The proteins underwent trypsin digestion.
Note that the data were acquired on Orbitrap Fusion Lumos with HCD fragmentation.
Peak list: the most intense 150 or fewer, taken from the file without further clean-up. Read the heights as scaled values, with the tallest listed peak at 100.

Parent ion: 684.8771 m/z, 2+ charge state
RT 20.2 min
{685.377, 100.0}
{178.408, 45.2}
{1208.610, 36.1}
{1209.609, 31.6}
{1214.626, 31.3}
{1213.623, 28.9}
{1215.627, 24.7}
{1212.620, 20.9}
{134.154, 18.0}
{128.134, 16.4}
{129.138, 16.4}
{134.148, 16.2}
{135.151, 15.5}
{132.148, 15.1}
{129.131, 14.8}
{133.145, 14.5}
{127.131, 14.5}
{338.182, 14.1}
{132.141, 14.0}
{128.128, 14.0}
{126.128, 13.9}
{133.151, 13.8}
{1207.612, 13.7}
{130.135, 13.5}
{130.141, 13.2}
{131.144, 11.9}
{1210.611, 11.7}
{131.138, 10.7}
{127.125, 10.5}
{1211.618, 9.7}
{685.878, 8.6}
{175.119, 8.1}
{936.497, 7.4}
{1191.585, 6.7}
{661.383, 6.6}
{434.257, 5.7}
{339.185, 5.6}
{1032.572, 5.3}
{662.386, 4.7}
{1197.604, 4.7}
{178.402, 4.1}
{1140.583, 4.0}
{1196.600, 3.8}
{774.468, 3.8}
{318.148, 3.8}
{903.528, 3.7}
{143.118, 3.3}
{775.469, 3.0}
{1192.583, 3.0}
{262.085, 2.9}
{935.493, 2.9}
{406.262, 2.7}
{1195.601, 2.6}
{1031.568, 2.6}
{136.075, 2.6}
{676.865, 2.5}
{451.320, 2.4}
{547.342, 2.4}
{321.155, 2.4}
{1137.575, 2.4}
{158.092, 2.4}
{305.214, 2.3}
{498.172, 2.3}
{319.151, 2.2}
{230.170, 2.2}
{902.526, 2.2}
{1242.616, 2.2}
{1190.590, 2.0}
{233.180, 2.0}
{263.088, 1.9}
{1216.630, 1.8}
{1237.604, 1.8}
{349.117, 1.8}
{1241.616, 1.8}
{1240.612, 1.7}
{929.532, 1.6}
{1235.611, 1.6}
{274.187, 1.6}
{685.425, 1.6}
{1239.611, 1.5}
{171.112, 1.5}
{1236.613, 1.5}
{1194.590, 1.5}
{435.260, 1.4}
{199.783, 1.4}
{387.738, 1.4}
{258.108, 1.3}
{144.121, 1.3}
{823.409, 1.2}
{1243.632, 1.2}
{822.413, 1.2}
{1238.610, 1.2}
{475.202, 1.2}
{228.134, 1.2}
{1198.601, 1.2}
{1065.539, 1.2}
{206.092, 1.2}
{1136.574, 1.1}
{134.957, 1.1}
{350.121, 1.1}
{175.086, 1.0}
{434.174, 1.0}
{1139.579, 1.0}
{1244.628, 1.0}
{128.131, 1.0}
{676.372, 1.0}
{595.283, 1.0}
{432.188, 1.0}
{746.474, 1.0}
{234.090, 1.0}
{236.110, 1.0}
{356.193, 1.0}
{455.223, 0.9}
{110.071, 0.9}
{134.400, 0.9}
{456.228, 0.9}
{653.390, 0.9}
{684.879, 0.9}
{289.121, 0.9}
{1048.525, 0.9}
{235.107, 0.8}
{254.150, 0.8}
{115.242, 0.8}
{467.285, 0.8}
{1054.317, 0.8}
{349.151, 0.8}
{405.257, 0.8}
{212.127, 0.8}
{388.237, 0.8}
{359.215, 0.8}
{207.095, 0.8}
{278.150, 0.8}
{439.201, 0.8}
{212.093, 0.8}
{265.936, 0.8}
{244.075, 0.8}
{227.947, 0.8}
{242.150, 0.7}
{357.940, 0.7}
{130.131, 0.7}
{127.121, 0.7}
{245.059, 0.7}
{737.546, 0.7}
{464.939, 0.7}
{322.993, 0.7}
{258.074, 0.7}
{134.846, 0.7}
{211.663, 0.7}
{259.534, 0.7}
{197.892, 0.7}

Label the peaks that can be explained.
m/z 126.128: reporter ion
m/z 127.121: reporter ion
m/z 127.125: reporter ion
m/z 127.131: reporter ion
m/z 128.128: reporter ion
m/z 128.131: reporter ion
m/z 128.134: reporter ion
m/z 129.131: reporter ion
m/z 129.138: reporter ion
m/z 130.131: reporter ion
m/z 130.135: reporter ion
m/z 130.141: reporter ion
m/z 131.138: reporter ion
m/z 131.144: reporter ion
m/z 132.141: reporter ion
m/z 132.148: reporter ion
m/z 133.145: reporter ion
m/z 133.151: reporter ion
m/z 134.148: reporter ion
m/z 134.154: reporter ion
m/z 135.151: reporter ion
m/z 136.075: immonium Y
m/z 158.092: y1-NH3
m/z 175.119: y1
m/z 305.214: tag ion
m/z 321.155: y2-NH3
m/z 338.182: y2
m/z 339.185: y2 isotope
m/z 406.262: a1
m/z 434.257: b1
m/z 435.260: b1 isotope
m/z 547.342: b2
m/z 595.283: y4
m/z 661.383: b3
m/z 662.386: b3 isotope
m/z 684.879: parent 2+
m/z 746.474: a4
m/z 774.468: b4
m/z 775.469: b4 isotope
m/z 822.413: y6
m/z 823.409: y6 isotope
m/z 902.526: b5
m/z 935.493: y7
m/z 1031.568: b6

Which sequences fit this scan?
(tmtpro)-ELNLQEYR
Est. probability: 99%

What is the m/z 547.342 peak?
For m/z 547.342, the assignment is b2: the first 2 residues (EL), charge 1+.

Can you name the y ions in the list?
y1, y2, y4, y6 and y7.